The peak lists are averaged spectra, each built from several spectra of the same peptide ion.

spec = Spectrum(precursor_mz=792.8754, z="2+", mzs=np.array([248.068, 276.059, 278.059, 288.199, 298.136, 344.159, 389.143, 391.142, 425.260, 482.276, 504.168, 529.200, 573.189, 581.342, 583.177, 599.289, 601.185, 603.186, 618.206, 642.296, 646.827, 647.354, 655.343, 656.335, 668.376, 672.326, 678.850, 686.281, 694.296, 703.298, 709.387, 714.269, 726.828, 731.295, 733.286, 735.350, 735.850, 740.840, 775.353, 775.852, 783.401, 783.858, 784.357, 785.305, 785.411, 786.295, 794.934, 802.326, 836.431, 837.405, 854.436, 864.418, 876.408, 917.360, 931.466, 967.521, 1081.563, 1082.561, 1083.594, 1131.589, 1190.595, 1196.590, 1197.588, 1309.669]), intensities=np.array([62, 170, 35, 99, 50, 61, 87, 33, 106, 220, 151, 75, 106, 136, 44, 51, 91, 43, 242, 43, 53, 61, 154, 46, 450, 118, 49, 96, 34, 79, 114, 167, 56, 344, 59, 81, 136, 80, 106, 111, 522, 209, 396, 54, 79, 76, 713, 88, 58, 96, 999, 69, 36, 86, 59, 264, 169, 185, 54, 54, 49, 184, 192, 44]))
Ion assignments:
248.07  a2
276.06  b2
288.20  y2
389.14  b3
425.26  y3
482.28  y4
504.17  b4
581.34  y5
601.19  b5-NH3
618.21  b5
646.83  y12-NH3^2
655.34  y12^2
668.38  y6
703.30  a6
714.27  b6-NH3
726.83  y13-NH3^2
731.30  b6
735.35  y13^2
735.85  y13^2 13C
783.40  y7
783.86  prec-H2O^2
784.36  prec-NH3^2
785.31  b7-NH3
802.33  b7
836.43  y8-H2O
837.41  y8-NH3
854.44  y8
917.36  b8
967.52  y9
1081.56  y10
1082.56  y10 13C
1196.59  y11
1197.59  y11 13C
1309.67  y12
Putative peptide: DC(cam)LDNLADSVGHLR
Assignment confidence: almost certain
Mods: carbamidomethylation on C2; Formula: C64H105N21O24S; Calculated monoisotopic mass: 1583.7362 Da; Matched intensity: 71%; Bonds covered: 12 of 13; Order not fixed by the main ion series: L13-R14

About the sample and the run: The sample comes from Zea mays. Fragmented using CID.